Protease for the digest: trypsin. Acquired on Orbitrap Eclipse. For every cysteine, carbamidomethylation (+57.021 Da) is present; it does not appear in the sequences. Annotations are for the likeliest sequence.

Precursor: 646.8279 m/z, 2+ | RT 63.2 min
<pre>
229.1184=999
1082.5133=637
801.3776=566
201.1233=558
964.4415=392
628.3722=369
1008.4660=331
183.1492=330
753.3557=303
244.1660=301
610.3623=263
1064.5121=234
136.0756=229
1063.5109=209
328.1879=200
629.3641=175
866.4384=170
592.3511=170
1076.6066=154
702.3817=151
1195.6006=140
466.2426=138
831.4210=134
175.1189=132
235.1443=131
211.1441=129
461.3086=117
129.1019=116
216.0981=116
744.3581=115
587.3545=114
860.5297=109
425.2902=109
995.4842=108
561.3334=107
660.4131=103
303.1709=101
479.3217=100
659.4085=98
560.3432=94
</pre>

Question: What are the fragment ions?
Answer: 175.1189 y1 +R | 466.2426 y3 +YQ | 753.3557 y6 +TAD | 866.4384 y7 +L | 995.4842 y8 +E | 1082.5133 y9 +S | 1195.6006 y10 +L | 211.1441 b2 +PL | 1064.5121 y9-18 | 183.1492 a2 | 136.0756 imm(Y)

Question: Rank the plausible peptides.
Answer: {"PLSELTADYQR": "99%"}

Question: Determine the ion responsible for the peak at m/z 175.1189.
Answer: Ion y1 is the peak at m/z 175.1189: the last residue (R), charge 1+.

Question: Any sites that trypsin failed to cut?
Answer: No, none.